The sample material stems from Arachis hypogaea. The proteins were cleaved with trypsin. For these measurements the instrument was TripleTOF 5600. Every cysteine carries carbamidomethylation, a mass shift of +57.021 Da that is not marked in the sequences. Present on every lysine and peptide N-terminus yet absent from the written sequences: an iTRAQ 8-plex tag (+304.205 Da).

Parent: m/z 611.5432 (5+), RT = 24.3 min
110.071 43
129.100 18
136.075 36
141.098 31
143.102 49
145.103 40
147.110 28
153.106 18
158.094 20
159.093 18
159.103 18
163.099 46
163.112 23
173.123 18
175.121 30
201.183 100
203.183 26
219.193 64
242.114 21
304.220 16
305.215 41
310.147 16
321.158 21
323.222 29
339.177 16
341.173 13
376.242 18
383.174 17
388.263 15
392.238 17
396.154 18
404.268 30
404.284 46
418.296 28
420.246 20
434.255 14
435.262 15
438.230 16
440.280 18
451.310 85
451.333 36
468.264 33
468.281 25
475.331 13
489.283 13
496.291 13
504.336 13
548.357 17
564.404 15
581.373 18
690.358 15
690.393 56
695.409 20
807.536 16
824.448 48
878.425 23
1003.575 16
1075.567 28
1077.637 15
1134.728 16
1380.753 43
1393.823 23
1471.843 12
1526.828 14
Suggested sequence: VVHEREPLDIAPGTTVIDSLKR
Confidence: fairly high, 90%
Modifications: only the fixed ones
Elemental formula: C121[13C]14H229N37[15N]2O40
Explained intensity: 20%
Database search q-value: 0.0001
Peak labels:
y1: 175.121
y2^2: 304.220
y4: 807.536
y4^2: 404.268
y7: 1134.728
y10: 1393.823
b1: 404.284
b9^2: 690.393
y1-NH3: 158.094
imm(H): 110.071
whole tag: 305.215